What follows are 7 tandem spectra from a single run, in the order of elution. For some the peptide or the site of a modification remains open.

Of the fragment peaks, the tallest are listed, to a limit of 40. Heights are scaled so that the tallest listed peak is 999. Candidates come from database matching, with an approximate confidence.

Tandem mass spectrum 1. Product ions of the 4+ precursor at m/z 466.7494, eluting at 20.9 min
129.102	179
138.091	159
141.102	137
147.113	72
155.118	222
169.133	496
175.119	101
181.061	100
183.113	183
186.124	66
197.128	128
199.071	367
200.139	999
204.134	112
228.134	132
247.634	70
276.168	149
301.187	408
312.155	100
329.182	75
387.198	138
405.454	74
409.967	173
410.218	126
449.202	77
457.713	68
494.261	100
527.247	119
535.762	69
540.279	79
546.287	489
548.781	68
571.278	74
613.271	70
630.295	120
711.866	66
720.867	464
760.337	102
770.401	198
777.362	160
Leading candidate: NIPVGSTVH(cam)NVEMKPGK (confidence 0.15) or NIPVGSTVHNVEM(cam)KPGK (confidence 0.10) or NIPVGSTVHNVEMK(cam)PGK (confidence 0.10) or NIPVGSTVHNVE(cam)MKPGK (confidence 0.05)
Ions assigned (top candidate): 129.10 y_1-H2O, 147.11 y_1, 169.13 int. PV-CO, 186.12 y_2-H2O, 197.13 int. PV, 200.14 a_2, 204.13 y_2, 228.13 b_2, 301.19 y_3, 409.97 y_15(4+), 410.22 y_15(4+) isotope, 546.29 y_15(3+), 548.78 y_9(2+), 711.87 y_13-H2O(2+), 720.87 y_13(2+), 770.40 y_14(2+)

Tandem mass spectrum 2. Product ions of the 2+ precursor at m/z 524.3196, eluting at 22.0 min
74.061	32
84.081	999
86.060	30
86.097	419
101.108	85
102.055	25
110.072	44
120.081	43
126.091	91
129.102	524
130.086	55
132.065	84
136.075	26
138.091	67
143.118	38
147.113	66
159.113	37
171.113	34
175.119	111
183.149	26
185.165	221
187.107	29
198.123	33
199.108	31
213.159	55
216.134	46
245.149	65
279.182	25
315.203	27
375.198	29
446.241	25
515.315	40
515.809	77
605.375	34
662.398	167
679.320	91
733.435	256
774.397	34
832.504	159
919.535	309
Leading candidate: KSVAGFK(ac)IR (confidence 0.90)
Formula: C48H82N14O12
Theoretical neutral mass: 1046.6237 Da
Precursor error: +0.9 ppm
Bonds covered: 6 of 8
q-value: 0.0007
Ions assigned: 84.08 imm. K-NH3, 86.10 imm. L/I, 101.11 a_1, 120.08 imm. F, 126.09 imm. K(ac)-NH3, 143.12 imm. K(ac), 175.12 y_1, 198.12 b_2-H2O, 199.11 b_2-NH3, 216.13 b_2, 315.20 b_3, 446.24 int. AGFK(ac), 515.32 precursor-H2O(2+), 515.81 precursor-NH3(2+), 605.38 y_4, 662.40 y_5, 733.44 y_6, 832.50 y_7, 919.54 y_8

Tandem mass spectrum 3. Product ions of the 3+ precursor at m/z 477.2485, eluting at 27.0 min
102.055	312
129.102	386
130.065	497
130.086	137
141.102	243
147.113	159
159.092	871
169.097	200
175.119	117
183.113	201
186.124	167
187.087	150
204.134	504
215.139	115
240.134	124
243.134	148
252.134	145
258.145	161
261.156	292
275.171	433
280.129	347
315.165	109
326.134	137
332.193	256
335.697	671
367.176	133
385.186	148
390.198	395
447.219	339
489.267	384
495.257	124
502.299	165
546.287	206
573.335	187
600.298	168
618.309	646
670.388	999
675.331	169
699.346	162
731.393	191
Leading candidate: unassigned

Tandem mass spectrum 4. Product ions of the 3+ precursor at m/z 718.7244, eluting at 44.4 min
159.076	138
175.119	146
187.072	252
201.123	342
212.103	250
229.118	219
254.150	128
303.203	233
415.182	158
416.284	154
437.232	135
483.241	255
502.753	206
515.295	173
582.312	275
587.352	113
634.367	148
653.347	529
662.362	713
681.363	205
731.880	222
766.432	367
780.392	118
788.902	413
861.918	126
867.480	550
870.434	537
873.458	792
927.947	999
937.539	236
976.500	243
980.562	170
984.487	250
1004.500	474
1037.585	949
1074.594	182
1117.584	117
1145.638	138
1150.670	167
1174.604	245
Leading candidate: (cam)-RSTIFPNMIGLTIAVHNGR (confidence 0.60)
Ions assigned: 175.12 y_1, 212.10 int. PN, 437.23 b_7(2+), 483.24 y_4, 502.75 b_8(2+), 515.30 b_4, 582.31 y_5, 634.37 a_5, 653.35 y_6, 662.36 b_5, 766.43 y_7, 867.48 y_8, 873.46 b_7, 976.50 a_8, 980.56 y_9, 1004.50 b_8, 1037.59 y_10, 1117.58 b_9, 1150.67 y_11, 1174.60 b_10

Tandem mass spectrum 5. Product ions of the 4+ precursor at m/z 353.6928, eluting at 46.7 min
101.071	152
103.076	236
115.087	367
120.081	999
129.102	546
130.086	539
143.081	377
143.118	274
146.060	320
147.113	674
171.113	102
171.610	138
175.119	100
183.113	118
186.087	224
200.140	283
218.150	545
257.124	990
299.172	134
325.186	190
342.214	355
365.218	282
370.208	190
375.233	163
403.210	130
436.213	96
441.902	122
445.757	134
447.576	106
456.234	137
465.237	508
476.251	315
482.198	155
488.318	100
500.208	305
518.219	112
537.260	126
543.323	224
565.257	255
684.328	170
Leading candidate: AANIIGIQIEFAK plus an aluminium ion in place of three protons (+23.958 Da), site not determined (confidence 0.90)
Ions assigned: 101.07 imm. Q, 115.09 a_2, 120.08 imm. F, 129.10 y_1-H2O, 130.09 y_1-NH3, 143.08 b_2, 143.12 int. IG-CO, 147.11 y_1, 171.11 int. IG, 183.11 y_3(2+), 186.09 int. AN, 200.14 y_2-H2O, 218.15 y_2, 257.12 b_3, 299.17 int. ANI, 342.21 a_4, 365.22 y_3, 370.21 b_4, 456.23 y_8-H2O(2+), 465.24 y_8(2+), 500.21 y_4-H2O, 518.22 y_4

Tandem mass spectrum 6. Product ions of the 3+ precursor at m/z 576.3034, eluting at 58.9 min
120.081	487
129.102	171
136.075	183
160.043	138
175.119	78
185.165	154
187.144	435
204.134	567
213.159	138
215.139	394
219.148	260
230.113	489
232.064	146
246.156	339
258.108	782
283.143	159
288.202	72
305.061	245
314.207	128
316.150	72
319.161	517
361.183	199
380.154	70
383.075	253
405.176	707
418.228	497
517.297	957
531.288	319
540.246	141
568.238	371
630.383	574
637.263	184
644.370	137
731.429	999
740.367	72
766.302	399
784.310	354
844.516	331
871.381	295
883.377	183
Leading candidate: (cam)-AEFYSEVLTIVVDGK (confidence 0.70) or AE(cam)FYSEVLTIVVDGK (confidence 0.05)
Ions assigned (top candidate): 120.08 imm. F, 129.10 y_1-H2O, 136.08 imm. Y, 185.17 int. VL-CO, 187.14 int. LT-CO, 204.13 y_2, 213.16 int. VL, 215.14 int. LT, 230.11 a_2, 258.11 b_2, 314.21 int. VLT, 316.15 int. SEV, 319.16 y_3, 405.18 b_3, 418.23 y_4, 517.30 y_5, 540.25 a_4, 568.24 b_4, 630.38 y_6, 637.26 b_5-H2O, 731.43 y_7, 766.30 b_6-H2O, 784.31 b_6, 844.52 y_8, 883.38 b_7

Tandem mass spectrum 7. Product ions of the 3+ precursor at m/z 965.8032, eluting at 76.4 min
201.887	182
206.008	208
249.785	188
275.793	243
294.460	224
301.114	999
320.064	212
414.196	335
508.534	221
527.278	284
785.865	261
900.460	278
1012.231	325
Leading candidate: NGELLILVELDKMM(ox)TEEEWSELGSI as its M+1 isotope (confidence 0.20) or NGELLILVELDKM(ox)MTEEEWSELGSI as its M+1 isotope (confidence 0.20) or NGELLILVELDKMMTEEEW(ox)SELGSI as its M+1 isotope (confidence 0.15)
Ions assigned (top candidate): 301.11 b_3, 414.20 b_4, 527.28 b_5

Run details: Recorded for this sample: method: data-dependent acquisition. The protein sample was treated with trypsin for digestion. Ions fragmented via HCD.